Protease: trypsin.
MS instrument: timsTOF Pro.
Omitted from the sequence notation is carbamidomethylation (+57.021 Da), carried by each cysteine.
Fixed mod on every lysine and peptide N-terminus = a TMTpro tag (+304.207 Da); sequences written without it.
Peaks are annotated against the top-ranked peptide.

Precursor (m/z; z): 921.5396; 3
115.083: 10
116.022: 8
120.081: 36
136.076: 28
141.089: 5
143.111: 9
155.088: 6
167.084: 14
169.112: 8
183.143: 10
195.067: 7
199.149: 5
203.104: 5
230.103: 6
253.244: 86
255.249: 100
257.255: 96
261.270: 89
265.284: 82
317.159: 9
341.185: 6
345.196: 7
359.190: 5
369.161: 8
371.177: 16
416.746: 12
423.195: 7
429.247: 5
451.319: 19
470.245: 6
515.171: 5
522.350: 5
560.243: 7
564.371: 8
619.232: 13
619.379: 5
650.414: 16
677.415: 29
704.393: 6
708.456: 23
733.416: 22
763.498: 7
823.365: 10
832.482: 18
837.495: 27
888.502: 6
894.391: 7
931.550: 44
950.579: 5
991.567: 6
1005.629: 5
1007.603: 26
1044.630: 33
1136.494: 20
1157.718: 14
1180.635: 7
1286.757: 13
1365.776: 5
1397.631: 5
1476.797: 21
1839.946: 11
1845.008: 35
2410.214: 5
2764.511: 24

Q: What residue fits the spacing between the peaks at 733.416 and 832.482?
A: Gap: 99.066 | Match: valine (V) | Residue mass: 99.068

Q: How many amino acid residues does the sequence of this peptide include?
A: 20 residues.

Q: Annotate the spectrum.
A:
| m/z | ion |
|---|---|
| 451.319 | y1 +K |
| 708.456 | y4 +GSL |
| 837.495 | y5 +E |
| 950.579 | y6 +I |
| 1007.603 | y7 +G |
| 619.379 | b3 +VTN |
| 733.416 | b4 +N |
| 832.482 | b5 +V |
| 931.550 | b6 +V |
| 1044.630 | b7 +L |
| 1157.718 | b8 +L |
| 1286.757 | b9 +E |
| 470.245 | int. PCLV |

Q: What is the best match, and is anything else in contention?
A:
- VTNNVVLLEPCLVGIEGSLK (very high, 99%)

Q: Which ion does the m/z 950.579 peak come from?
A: The peak at m/z 950.579 is the ion y6, which here means the last 6 residues (IEGSLK), charge 1+.

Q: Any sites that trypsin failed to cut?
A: None present.

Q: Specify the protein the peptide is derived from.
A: Protein Mis18-beta (Oip5, A0A9J7GBQ0), residues 102 to 121; it is shared, with other genes numbering 1.

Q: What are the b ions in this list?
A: b3, b4, b5, b6, b7, b8 and b9.